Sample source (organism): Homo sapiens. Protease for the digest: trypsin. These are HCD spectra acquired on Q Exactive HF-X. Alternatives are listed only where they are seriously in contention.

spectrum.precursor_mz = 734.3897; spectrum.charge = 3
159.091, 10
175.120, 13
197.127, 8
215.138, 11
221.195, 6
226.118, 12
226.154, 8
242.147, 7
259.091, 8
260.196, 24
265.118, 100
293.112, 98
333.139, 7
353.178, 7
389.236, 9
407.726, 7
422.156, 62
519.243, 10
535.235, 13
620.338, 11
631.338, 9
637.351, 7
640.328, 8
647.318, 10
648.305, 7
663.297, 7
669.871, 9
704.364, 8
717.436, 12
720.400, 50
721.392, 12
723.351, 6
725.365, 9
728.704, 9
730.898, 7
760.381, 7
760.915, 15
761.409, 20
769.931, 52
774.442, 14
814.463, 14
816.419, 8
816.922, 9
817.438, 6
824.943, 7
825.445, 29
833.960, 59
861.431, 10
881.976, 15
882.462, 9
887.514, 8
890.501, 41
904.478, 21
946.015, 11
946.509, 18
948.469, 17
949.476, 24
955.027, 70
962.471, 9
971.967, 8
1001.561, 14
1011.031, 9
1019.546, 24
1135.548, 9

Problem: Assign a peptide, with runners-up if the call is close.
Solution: YEELQVTVGRHGDSLKEIK (almost certain, 99%)

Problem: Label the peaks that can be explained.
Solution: 242.147 [internal LQ], 259.091 [internal EE], 260.196 [y2], 265.118 [a2], 293.112 [b2], 389.236 [y3], 407.726 [y7-H2O 2+], 422.156 [b3], 535.235 [b4], 620.338 [y11 2+], 663.297 [b5], 669.871 [y12 2+], 717.436 [y6], 720.400 [y13 2+], 728.704 [prec-NH3 3+], 760.915 [y14-H2O 2+], 761.409 [y14-NH3 2+], 769.931 [y14 2+], 814.463 [y7-H2O], 824.943 [y15-H2O 2+], 825.445 [y15-NH3 2+], 833.960 [y15 2+], 881.976 [y16-NH3 2+], 890.501 [y16 2+], 946.015 [y17-H2O 2+], 946.509 [y17-NH3 2+], 955.027 [y17 2+], 962.471 [b8], 1011.031 [y18-NH3 2+], 1019.546 [y18 2+]